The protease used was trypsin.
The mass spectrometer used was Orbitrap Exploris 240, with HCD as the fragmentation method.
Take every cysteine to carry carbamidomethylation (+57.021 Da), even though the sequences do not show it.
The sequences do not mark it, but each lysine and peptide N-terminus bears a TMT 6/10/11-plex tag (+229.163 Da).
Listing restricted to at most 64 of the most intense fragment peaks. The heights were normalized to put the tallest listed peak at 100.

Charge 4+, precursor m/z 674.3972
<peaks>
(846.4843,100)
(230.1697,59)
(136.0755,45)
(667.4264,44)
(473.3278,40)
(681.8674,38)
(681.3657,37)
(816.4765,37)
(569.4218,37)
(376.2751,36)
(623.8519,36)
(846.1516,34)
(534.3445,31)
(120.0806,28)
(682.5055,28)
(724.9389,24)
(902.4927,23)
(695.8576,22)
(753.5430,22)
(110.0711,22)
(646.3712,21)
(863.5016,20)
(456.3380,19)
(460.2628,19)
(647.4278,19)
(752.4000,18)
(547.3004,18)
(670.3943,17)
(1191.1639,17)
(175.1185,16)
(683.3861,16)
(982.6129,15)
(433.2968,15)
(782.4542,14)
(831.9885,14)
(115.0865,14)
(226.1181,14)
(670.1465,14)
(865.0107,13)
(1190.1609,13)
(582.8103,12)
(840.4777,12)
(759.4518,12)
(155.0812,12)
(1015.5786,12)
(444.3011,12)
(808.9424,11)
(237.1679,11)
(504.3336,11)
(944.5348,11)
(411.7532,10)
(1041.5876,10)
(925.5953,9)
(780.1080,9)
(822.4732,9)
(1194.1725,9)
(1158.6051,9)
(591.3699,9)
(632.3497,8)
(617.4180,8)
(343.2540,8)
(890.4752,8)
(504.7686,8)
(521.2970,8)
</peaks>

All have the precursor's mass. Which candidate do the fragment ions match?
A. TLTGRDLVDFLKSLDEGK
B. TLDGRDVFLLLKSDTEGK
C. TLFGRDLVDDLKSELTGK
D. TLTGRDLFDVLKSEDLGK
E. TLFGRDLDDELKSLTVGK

Option: C; peptide: TLFGRDLVDDLKSELTGK. A count of matched b and y ions gives 4 for A, 5 for B, 15 for C, 4 for D and 6 for E.

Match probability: 0.98
Explained peaks: 120.0806 imm F, 230.1697 whole tag, 376.2751 y1, 433.2968 y2, 444.3011 b2, 460.2628 b6 2+, 534.3445 y3, 591.3699 b3, 623.8519 b9 2+, 647.4278 y4, 667.4264 y8 2+, 681.3657 b10 2+, 681.8674 b10 2+ iso1, 683.3861 b14 3+, 724.9389 y9 2+, 782.4542 y10 2+, 831.9885 y11 2+, 863.5016 y6, 902.4927 b6-NH3, 1015.5786 b7-NH3